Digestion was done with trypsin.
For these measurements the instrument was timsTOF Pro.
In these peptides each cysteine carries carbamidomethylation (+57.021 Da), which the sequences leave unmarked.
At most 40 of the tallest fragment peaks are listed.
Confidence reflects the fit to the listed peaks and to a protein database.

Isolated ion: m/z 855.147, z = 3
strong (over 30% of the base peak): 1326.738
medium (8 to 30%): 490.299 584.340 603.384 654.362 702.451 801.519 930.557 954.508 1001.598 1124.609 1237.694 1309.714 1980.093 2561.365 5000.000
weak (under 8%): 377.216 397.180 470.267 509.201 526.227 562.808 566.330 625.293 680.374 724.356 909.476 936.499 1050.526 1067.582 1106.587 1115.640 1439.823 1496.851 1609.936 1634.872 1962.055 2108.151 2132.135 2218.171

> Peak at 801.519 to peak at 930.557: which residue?
The spacing of 129.038 matches glutamate (E), whose residue mass is 129.043.

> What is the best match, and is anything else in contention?
TLIQQPSWLGLPNNAEVVLLTTR (secure, 99%)

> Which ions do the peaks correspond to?
377.216  y3
490.299  y4
526.227  int PNNAE
566.330  b5-H2O
584.340  b5
603.384  y5
625.293  int PNNAEV
654.362  int PSWLGL
702.451  y6
801.519  y7
930.557  y8
936.499  b8-H2O
954.508  b8
1001.598  y9
1067.582  b9
1115.640  y10
1124.609  b10
1237.694  b11
1309.714  y12-NH3
1326.738  y12
1439.823  y13
1496.851  y14
1609.936  y15
1980.093  y18
2108.151  y19